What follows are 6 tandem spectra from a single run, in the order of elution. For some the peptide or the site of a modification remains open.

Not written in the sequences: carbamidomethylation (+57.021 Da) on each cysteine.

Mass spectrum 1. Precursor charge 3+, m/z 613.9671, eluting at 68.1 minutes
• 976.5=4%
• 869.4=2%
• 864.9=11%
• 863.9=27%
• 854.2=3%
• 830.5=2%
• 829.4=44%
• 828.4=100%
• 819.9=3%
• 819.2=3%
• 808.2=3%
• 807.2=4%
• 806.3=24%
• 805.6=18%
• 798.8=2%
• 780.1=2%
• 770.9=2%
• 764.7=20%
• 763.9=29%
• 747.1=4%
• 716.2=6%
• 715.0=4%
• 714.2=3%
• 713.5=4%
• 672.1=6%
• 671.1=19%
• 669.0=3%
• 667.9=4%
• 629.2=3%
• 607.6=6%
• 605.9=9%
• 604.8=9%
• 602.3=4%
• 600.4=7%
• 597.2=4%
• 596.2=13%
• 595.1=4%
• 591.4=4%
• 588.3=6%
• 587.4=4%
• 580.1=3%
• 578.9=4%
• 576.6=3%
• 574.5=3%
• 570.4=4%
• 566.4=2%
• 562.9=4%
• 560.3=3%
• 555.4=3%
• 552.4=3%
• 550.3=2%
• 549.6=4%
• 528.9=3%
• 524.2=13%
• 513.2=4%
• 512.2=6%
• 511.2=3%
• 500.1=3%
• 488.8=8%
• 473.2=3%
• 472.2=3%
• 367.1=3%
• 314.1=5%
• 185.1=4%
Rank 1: LAEWIEEMDKIDGYK (confidence 85%)
Formula: C83H126N18O27S; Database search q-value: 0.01
What each peak is:
• 976.5=4% <?>
• 869.4=2% <?>
• 864.9=11% <?>
• 863.9=27% <y14 2+>
• 854.2=3% <?>
• 830.5=2% <?>
• 829.4=44% <?>
• 828.4=100% <y13 2+>
• 819.9=3% <?>
• 819.2=3% <?>
• 808.2=3% <?>
• 807.2=4% <?>
• 806.3=24% <?>
• 805.6=18% <?>
• 798.8=2% <?>
• 780.1=2% <?>
• 770.9=2% <?>
• 764.7=20% <?>
• 763.9=29% <y12 2+>
• 747.1=4% <?>
• 716.2=6% <?>
• 715.0=4% <?>
• 714.2=3% <?>
• 713.5=4% <?>
• 672.1=6% <?>
• 671.1=19% <y11 2+ or b11-H2O 2+>
• 669.0=3% <?>
• 667.9=4% <?>
• 629.2=3% <?>
• 607.6=6% <?>
• 605.9=9% <?>
• 604.8=9% <?>
• 602.3=4% <?>
• 600.4=7% <?>
• 597.2=4% <?>
• 596.2=13% <?>
• 595.1=4% <?>
• 591.4=4% <?>
• 588.3=6% <?>
• 587.4=4% <?>
• 580.1=3% <?>
• 578.9=4% <?>
• 576.6=3% <?>
• 574.5=3% <?>
• 570.4=4% <?>
• 566.4=2% <?>
• 562.9=4% <?>
• 560.3=3% <?>
• 555.4=3% <?>
• 552.4=3% <?>
• 550.3=2% <?>
• 549.6=4% <?>
• 528.9=3% <?>
• 524.2=13% <?>
• 513.2=4% <?>
• 512.2=6% <?>
• 511.2=3% <?>
• 500.1=3% <b4>
• 488.8=8% <?>
• 473.2=3% <?>
• 472.2=3% <?>
• 367.1=3% <?>
• 314.1=5% <b3>
• 185.1=4% <b2>

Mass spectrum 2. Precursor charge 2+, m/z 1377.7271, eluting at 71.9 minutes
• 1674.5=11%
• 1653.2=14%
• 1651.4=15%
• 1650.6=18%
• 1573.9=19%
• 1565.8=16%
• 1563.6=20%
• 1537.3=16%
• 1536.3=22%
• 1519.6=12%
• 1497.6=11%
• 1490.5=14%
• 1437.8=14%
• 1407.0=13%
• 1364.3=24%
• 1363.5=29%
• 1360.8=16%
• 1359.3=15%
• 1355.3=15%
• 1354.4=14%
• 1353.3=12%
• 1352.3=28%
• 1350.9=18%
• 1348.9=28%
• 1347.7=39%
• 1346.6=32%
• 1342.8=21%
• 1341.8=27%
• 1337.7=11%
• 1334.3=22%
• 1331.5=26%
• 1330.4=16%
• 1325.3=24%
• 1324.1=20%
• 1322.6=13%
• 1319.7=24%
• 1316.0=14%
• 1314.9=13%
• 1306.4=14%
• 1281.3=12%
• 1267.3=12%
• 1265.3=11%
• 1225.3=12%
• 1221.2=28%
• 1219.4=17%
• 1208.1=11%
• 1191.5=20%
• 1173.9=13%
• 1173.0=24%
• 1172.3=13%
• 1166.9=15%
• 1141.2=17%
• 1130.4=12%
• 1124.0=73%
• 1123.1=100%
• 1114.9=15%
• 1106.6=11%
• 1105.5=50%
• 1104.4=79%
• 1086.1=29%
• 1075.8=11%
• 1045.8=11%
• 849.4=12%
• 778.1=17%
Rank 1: LIIAVPNDNLQSIGSDPSAATQFVQR (confidence 90%)
Formula: C120H196N34O40; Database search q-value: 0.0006
What each peak is:
• 1674.5=11% <?>
• 1653.2=14% <?>
• 1651.4=15% <?>
• 1650.6=18% <?>
• 1573.9=19% <?>
• 1565.8=16% <?>
• 1563.6=20% <y15>
• 1537.3=16% <?>
• 1536.3=22% <?>
• 1519.6=12% <?>
• 1497.6=11% <?>
• 1490.5=14% <?>
• 1437.8=14% <?>
• 1407.0=13% <?>
• 1364.3=24% <?>
• 1363.5=29% <y13>
• 1360.8=16% <?>
• 1359.3=15% <?>
• 1355.3=15% <?>
• 1354.4=14% <?>
• 1353.3=12% <?>
• 1352.3=28% <?>
• 1350.9=18% <?>
• 1348.9=28% <?>
• 1347.7=39% <?>
• 1346.6=32% <y13-NH3>
• 1342.8=21% <?>
• 1341.8=27% <?>
• 1337.7=11% <?>
• 1334.3=22% <?>
• 1331.5=26% <?>
• 1330.4=16% <?>
• 1325.3=24% <?>
• 1324.1=20% <?>
• 1322.6=13% <?>
• 1319.7=24% <?>
• 1316.0=14% <?>
• 1314.9=13% <?>
• 1306.4=14% <y12>
• 1281.3=12% <?>
• 1267.3=12% <?>
• 1265.3=11% <?>
• 1225.3=12% <?>
• 1221.2=28% <?>
• 1219.4=17% <y11>
• 1208.1=11% <y23 2+>
• 1191.5=20% <b11>
• 1173.9=13% <?>
• 1173.0=24% <?>
• 1172.3=13% <?>
• 1166.9=15% <?>
• 1141.2=17% <?>
• 1130.4=12% <?>
• 1124.0=73% <?>
• 1123.1=100% <y21 2+>
• 1114.9=15% <?>
• 1106.6=11% <?>
• 1105.5=50% <y10 isotope>
• 1104.4=79% <y10>
• 1086.1=29% <?>
• 1075.8=11% <?>
• 1045.8=11% <?>
• 849.4=12% <y7>
• 778.1=17% <?>

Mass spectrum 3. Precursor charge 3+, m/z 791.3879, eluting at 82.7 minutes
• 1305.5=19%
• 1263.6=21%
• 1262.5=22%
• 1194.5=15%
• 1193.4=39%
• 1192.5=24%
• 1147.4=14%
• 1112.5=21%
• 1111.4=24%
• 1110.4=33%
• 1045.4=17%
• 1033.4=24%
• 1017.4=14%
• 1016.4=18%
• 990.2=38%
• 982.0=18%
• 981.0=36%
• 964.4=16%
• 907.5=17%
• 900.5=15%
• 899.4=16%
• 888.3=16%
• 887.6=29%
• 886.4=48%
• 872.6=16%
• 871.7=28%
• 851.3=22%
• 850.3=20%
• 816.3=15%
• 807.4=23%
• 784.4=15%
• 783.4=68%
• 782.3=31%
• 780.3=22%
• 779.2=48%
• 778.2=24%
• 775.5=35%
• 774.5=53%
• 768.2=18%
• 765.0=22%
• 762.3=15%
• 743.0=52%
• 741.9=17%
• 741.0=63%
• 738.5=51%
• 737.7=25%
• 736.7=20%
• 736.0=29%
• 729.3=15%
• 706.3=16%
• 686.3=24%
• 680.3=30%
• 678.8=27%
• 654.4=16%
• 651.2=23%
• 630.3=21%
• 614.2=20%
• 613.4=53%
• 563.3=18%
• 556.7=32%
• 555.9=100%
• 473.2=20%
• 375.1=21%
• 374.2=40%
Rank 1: GLLQFAGETVMDPYAQFEVEK (confidence 99%)
Formula: C108H162N24O34S; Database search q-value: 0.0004
What each peak is:
• 1305.5=19% <?>
• 1263.6=21% <b12 isotope>
• 1262.5=22% <b12>
• 1194.5=15% <?>
• 1193.4=39% <?>
• 1192.5=24% <?>
• 1147.4=14% <?>
• 1112.5=21% <?>
• 1111.4=24% <y9 isotope>
• 1110.4=33% <y9>
• 1045.4=17% <y18 2+>
• 1033.4=24% <?>
• 1017.4=14% <b10 isotope>
• 1016.4=18% <b10>
• 990.2=38% <?>
• 982.0=18% <?>
• 981.0=36% <y17 2+>
• 964.4=16% <?>
• 907.5=17% <y16 2+>
• 900.5=15% <?>
• 899.4=16% <b9-H2O>
• 888.3=16% <?>
• 887.6=29% <?>
• 886.4=48% <?>
• 872.6=16% <?>
• 871.7=28% <?>
• 851.3=22% <?>
• 850.3=20% <y7>
• 816.3=15% <b8>
• 807.4=23% <?>
• 784.4=15% <?>
• 783.4=68% <?>
• 782.3=31% <?>
• 780.3=22% <?>
• 779.2=48% <y13 2+ or y6>
• 778.2=24% <?>
• 775.5=35% <?>
• 774.5=53% <?>
• 768.2=18% <?>
• 765.0=22% <?>
• 762.3=15% <y6-NH3 or b14 2+>
• 743.0=52% <?>
• 741.9=17% <?>
• 741.0=63% <?>
• 738.5=51% <?>
• 737.7=25% <?>
• 736.7=20% <?>
• 736.0=29% <?>
• 729.3=15% <?>
• 706.3=16% <?>
• 686.3=24% <?>
• 680.3=30% <b13 2+>
• 678.8=27% <y11 2+>
• 654.4=16% <?>
• 651.2=23% <y5>
• 630.3=21% <b6>
• 614.2=20% <?>
• 613.4=53% <y10 2+>
• 563.3=18% <?>
• 556.7=32% <?>
• 555.9=100% <y9 2+>
• 473.2=20% <?>
• 375.1=21% <?>
• 374.2=40% <?>

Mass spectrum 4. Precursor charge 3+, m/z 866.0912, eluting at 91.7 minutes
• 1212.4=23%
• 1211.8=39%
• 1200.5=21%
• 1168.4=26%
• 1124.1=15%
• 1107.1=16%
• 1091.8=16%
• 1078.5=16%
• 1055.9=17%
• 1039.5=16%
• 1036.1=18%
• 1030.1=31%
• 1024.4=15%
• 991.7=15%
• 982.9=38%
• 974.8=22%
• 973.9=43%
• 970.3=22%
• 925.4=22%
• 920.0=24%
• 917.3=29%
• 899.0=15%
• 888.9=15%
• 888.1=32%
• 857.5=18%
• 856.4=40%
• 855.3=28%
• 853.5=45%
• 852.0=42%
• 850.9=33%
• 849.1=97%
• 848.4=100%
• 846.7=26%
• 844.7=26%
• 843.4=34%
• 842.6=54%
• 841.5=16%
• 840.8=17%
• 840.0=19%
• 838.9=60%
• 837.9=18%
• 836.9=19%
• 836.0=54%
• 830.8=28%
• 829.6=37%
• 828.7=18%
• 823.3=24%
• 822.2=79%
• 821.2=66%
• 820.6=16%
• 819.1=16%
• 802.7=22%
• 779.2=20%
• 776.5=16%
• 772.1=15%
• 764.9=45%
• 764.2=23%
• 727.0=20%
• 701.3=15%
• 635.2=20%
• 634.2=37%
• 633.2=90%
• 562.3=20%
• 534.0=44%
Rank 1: VYAEAVPSVLDAAAAEFAGTEDMIR (confidence 90%)
Formula: C114H178N28O39S; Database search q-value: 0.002
What each peak is:
• 1212.4=23% <?>
• 1211.8=39% <b24 2+>
• 1200.5=21% <?>
• 1168.4=26% <y10>
• 1124.1=15% <?>
• 1107.1=16% <?>
• 1091.8=16% <?>
• 1078.5=16% <?>
• 1055.9=17% <?>
• 1039.5=16% <y9>
• 1036.1=18% <?>
• 1030.1=31% <?>
• 1024.4=15% <?>
• 991.7=15% <?>
• 982.9=38% <y19 2+>
• 974.8=22% <?>
• 973.9=43% <?>
• 970.3=22% <?>
• 925.4=22% <?>
• 920.0=24% <?>
• 917.3=29% <?>
• 899.0=15% <?>
• 888.9=15% <?>
• 888.1=32% <b18 2+>
• 857.5=18% <?>
• 856.4=40% <?>
• 855.3=28% <?>
• 853.5=45% <?>
• 852.0=42% <?>
• 850.9=33% <?>
• 849.1=97% <?>
• 848.4=100% <?>
• 846.7=26% <?>
• 844.7=26% <?>
• 843.4=34% <?>
• 842.6=54% <?>
• 841.5=16% <?>
• 840.8=17% <?>
• 840.0=19% <?>
• 838.9=60% <?>
• 837.9=18% <?>
• 836.9=19% <?>
• 836.0=54% <?>
• 830.8=28% <?>
• 829.6=37% <?>
• 828.7=18% <?>
• 823.3=24% <?>
• 822.2=79% <?>
• 821.2=66% <y7>
• 820.6=16% <?>
• 819.1=16% <?>
• 802.7=22% <?>
• 779.2=20% <b16 2+>
• 776.5=16% <?>
• 772.1=15% <?>
• 764.9=45% <?>
• 764.2=23% <y6>
• 727.0=20% <y14 2+>
• 701.3=15% <?>
• 635.2=20% <?>
• 634.2=37% <b6 isotope>
• 633.2=90% <b6>
• 562.3=20% <?>
• 534.0=44% <y4 or b5>

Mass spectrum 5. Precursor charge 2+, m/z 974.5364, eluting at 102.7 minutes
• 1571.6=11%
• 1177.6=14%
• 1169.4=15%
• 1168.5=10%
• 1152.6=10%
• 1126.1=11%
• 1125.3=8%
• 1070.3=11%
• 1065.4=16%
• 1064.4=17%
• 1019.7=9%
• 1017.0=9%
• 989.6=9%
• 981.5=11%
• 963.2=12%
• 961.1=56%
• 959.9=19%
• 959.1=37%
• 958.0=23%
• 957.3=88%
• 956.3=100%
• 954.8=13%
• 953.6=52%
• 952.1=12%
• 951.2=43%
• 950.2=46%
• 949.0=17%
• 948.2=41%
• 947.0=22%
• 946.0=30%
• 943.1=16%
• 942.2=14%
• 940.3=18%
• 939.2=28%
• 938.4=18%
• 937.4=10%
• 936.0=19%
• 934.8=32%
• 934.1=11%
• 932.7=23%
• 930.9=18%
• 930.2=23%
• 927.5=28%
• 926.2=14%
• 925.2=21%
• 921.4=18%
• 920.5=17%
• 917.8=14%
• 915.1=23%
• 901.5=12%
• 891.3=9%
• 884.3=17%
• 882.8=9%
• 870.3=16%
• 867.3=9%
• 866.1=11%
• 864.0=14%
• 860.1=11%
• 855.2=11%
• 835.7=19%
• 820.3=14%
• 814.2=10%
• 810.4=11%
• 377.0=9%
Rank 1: VLMENLAIEAFQVLMVK (confidence 60%)
What each peak is:
• 1571.6=11% <?>
• 1177.6=14% <y10>
• 1169.4=15% <?>
• 1168.5=10% <?>
• 1152.6=10% <?>
• 1126.1=11% <?>
• 1125.3=8% <?>
• 1070.3=11% <?>
• 1065.4=16% <?>
• 1064.4=17% <y9>
• 1019.7=9% <?>
• 1017.0=9% <?>
• 989.6=9% <?>
• 981.5=11% <?>
• 963.2=12% <?>
• 961.1=56% <?>
• 959.9=19% <?>
• 959.1=37% <?>
• 958.0=23% <?>
• 957.3=88% <?>
• 956.3=100% <?>
• 954.8=13% <?>
• 953.6=52% <?>
• 952.1=12% <?>
• 951.2=43% <?>
• 950.2=46% <?>
• 949.0=17% <?>
• 948.2=41% <?>
• 947.0=22% <?>
• 946.0=30% <?>
• 943.1=16% <?>
• 942.2=14% <?>
• 940.3=18% <?>
• 939.2=28% <?>
• 938.4=18% <?>
• 937.4=10% <?>
• 936.0=19% <?>
• 934.8=32% <?>
• 934.1=11% <?>
• 932.7=23% <?>
• 930.9=18% <?>
• 930.2=23% <?>
• 927.5=28% <?>
• 926.2=14% <?>
• 925.2=21% <y16 2+>
• 921.4=18% <?>
• 920.5=17% <?>
• 917.8=14% <?>
• 915.1=23% <?>
• 901.5=12% <?>
• 891.3=9% <?>
• 884.3=17% <b8>
• 882.8=9% <?>
• 870.3=16% <?>
• 867.3=9% <?>
• 866.1=11% <?>
• 864.0=14% <?>
• 860.1=11% <?>
• 855.2=11% <?>
• 835.7=19% <?>
• 820.3=14% <?>
• 814.2=10% <?>
• 810.4=11% <?>
• 377.0=9% <y3>

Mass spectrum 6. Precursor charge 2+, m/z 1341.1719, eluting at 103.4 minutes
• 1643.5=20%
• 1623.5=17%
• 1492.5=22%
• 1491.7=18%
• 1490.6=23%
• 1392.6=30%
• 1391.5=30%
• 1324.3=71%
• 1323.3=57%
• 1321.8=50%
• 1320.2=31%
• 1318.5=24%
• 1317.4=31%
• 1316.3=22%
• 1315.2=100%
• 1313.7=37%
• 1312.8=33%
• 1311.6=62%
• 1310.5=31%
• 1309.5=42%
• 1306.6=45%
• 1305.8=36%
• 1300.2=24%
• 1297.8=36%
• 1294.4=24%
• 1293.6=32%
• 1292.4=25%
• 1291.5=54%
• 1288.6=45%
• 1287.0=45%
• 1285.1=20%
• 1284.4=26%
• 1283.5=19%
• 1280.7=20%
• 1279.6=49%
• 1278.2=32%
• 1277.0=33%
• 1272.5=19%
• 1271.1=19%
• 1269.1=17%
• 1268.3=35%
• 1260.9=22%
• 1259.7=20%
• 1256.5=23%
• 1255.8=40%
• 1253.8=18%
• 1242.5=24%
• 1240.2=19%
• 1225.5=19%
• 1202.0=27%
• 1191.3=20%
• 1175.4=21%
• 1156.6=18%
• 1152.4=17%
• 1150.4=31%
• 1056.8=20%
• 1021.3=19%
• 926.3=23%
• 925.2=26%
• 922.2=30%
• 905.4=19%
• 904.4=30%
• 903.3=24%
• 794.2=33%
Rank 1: VEDLYNLMNVVLQEVQFTDQQR (confidence 90%)
Formula: C117H185N31O39S; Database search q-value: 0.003
What each peak is:
• 1643.5=20% <?>
• 1623.5=17% <?>
• 1492.5=22% <?>
• 1491.7=18% <y12 isotope>
• 1490.6=23% <y12>
• 1392.6=30% <y11 isotope>
• 1391.5=30% <y11>
• 1324.3=71% <?>
• 1323.3=57% <?>
• 1321.8=50% <?>
• 1320.2=31% <?>
• 1318.5=24% <?>
• 1317.4=31% <?>
• 1316.3=22% <?>
• 1315.2=100% <?>
• 1313.7=37% <?>
• 1312.8=33% <?>
• 1311.6=62% <?>
• 1310.5=31% <?>
• 1309.5=42% <?>
• 1306.6=45% <?>
• 1305.8=36% <?>
• 1300.2=24% <?>
• 1297.8=36% <?>
• 1294.4=24% <?>
• 1293.6=32% <?>
• 1292.4=25% <?>
• 1291.5=54% <y21 2+>
• 1288.6=45% <?>
• 1287.0=45% <?>
• 1285.1=20% <?>
• 1284.4=26% <?>
• 1283.5=19% <?>
• 1280.7=20% <?>
• 1279.6=49% <?>
• 1278.2=32% <?>
• 1277.0=33% <?>
• 1272.5=19% <b11-H2O>
• 1271.1=19% <?>
• 1269.1=17% <?>
• 1268.3=35% <?>
• 1260.9=22% <?>
• 1259.7=20% <?>
• 1256.5=23% <?>
• 1255.8=40% <?>
• 1253.8=18% <?>
• 1242.5=24% <?>
• 1240.2=19% <?>
• 1225.5=19% <?>
• 1202.0=27% <?>
• 1191.3=20% <b10>
• 1175.4=21% <?>
• 1156.6=18% <?>
• 1152.4=17% <?>
• 1150.4=31% <y9>
• 1056.8=20% <?>
• 1021.3=19% <y8>
• 926.3=23% <?>
• 925.2=26% <?>
• 922.2=30% <y7>
• 905.4=19% <y7-H2O isotope>
• 904.4=30% <y7-H2O>
• 903.3=24% <?>
• 794.2=33% <y6>

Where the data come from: The sample was digested using trypsin. Note that fragmentation was by CID. Expect fragment mass errors of up to 0.5 m/z.